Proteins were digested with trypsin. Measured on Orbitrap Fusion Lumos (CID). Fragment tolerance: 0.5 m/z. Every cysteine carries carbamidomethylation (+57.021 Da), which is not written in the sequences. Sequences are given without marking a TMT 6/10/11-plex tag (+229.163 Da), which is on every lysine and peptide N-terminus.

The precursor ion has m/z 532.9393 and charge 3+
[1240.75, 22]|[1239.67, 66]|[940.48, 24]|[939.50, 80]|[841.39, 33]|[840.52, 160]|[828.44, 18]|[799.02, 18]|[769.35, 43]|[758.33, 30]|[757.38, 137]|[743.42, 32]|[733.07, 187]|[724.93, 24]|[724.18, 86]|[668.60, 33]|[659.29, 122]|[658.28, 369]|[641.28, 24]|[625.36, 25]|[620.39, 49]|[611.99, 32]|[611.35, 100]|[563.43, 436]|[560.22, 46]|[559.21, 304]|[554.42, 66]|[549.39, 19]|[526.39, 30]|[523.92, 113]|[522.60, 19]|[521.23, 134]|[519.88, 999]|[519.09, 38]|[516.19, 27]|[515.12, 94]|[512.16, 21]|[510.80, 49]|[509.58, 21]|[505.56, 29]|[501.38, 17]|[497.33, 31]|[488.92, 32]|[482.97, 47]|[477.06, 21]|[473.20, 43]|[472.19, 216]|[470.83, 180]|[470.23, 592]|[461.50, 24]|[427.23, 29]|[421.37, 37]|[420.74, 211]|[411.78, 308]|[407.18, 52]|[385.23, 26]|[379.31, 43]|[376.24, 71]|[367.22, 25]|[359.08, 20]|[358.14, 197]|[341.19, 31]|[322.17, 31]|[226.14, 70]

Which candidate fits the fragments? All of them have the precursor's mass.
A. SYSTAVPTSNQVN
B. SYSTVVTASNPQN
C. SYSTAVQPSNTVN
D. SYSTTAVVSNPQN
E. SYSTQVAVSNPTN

The peptide is SYSTTAVVSNPQN (D). Totals of matched b and y ions: 1 for A, 5 for B, 1 for C, 11 for D and 1 for E.

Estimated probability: 99%
Annotated peaks: 358.14 -> y3 +PQN; 472.19 -> y4 +N; 559.21 -> y5 +S; 658.28 -> y6 +V; 757.38 -> y7 +V; 828.44 -> y8 +A; 769.35 -> b5; 840.52 -> b6 +A; 420.74 -> b6²⁺; 939.50 -> b7 +V; 470.23 -> b7²⁺; 519.88 -> b8²⁺ +V; 563.43 -> b9²⁺ +S; 1239.67 -> b10 +N; 620.39 -> b10²⁺; 733.07 -> b12²⁺ +PQ; 341.19 -> y3-NH3; 641.28 -> y6-NH3; 411.78 -> b6-H2O²⁺; 510.80 -> b8-H2O²⁺; 554.42 -> b9-H2O²⁺; 611.35 -> b10-H2O²⁺; 724.18 -> b12-H2O²⁺; 359.08 -> y3 iso1; 473.20 -> y4 iso1; 560.22 -> y5 iso1; 659.29 -> y6 iso1; 758.33 -> y7 iso1; 841.39 -> b6 iso1; 940.48 -> b7 iso1; 1240.75 -> b10 iso1